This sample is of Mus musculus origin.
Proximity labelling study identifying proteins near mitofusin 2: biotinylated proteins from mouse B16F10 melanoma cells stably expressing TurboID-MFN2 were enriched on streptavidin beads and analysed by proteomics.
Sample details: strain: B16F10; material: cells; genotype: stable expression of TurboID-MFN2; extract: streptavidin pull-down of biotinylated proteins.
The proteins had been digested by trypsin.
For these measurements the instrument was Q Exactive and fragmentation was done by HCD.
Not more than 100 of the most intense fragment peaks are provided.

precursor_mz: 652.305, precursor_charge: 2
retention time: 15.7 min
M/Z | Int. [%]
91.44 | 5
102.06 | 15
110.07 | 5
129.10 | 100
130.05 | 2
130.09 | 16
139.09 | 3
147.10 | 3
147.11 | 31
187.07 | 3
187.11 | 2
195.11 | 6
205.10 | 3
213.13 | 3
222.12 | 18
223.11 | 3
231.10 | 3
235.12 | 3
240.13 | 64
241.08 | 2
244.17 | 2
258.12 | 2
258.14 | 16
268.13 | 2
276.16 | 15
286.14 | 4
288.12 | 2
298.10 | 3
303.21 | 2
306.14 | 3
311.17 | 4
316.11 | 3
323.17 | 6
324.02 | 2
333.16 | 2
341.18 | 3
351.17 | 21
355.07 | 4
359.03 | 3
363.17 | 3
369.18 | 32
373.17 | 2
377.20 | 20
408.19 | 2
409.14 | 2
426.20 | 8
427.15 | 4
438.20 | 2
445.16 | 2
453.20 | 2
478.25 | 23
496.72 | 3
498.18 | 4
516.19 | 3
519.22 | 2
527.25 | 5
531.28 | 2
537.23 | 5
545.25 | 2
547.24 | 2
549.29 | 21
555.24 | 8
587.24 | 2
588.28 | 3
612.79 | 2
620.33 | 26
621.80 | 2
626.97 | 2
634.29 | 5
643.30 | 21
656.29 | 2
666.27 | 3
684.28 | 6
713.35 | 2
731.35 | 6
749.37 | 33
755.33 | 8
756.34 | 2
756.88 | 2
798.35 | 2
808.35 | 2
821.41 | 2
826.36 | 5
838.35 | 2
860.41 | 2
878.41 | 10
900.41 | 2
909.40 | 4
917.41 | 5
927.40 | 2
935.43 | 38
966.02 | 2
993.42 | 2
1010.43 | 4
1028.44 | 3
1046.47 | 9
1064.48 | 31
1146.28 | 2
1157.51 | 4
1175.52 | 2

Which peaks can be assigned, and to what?
y1	147.11
y2	276.16
y3	377.20
y4	478.25
y5	549.29
y6	620.33
y7	749.37
y8	878.41
y9	935.43
y10	1064.48
b2	240.13
b3	369.18
b4	426.20
b5	555.24
b6	684.28
b7	755.33
b8	826.36
b9	927.40
b10	1028.44
b11	1157.51
y1-H2O	129.10
y1-NH3	130.09
y2-H2O	258.14
y5-H2O	531.28
y7-H2O	731.35
y8-H2O	860.41
y9-H2O	917.41
y10-H2O	1046.47
y11-NH3++	588.28
b2-H2O	222.12
b2-NH3	223.11
b3-H2O	351.17
b4-H2O	408.19
b5-H2O	537.23
b6-H2O	666.27
b8-H2O	808.35
b9-H2O	909.40
b10-H2O	1010.43
a3	341.18
a5	527.25
a6	656.29
precursor-H2O++	643.30
int. EG	187.07
int. TE	231.10
int. EGE-H2O	298.10
int. EGE	316.11
int. EAAT	373.17
int. EGEE	445.16
imm E	102.06

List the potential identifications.
[-17.0265]-QKEGEEAATTEK
P(correct): 0.99

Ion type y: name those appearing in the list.
y1, y2, y3, y4, y5, y6, y7, y8, y9 and y10.

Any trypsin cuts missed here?
1, located after K2.

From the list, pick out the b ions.
b2, b3, b4, b5, b6, b7, b8, b9, b10 and b11.

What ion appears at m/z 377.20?
m/z 377.20 is labelled y3, which refers to the last 3 residues (TEK), charge 1+.